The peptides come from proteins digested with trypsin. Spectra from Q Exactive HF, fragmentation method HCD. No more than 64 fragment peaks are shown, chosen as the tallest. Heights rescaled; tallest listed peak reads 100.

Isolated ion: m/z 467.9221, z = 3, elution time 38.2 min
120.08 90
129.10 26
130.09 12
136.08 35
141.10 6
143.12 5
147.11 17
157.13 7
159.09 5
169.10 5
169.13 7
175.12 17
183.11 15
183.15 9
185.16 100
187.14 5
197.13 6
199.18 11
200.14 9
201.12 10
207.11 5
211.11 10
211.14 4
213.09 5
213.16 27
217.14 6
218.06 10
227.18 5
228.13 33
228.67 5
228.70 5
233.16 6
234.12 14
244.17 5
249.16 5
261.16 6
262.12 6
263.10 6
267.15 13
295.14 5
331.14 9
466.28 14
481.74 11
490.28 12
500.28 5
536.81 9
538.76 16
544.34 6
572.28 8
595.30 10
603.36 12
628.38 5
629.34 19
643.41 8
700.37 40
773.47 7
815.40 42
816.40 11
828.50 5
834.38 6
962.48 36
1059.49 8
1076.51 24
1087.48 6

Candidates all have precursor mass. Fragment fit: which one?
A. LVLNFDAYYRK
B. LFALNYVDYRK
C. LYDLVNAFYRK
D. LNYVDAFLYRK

Candidate A. b and y ions matched: 11 for A, 3 for B, 2 for C and 3 for D.

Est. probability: 0.99
Fragment ions: 147.11: y1 | 466.28: y3 | 629.34: y4 | 700.37: y5 | 815.40: y6 | 962.48: y7 | 481.74: y7^2+ | 1076.51: y8 | 538.76: y8^2+ | 595.30: y9^2+ | 213.16: b2 | 129.10: y1-18 | 130.09: y1-17 | 1059.49: y8-17 | 185.16: a2 | 200.14: internal LN-28 | 228.13: internal LN | 234.12: internal NF-28 | 262.12: internal NF | 263.10: internal FD | 120.08: F immonium | 136.08: Y immonium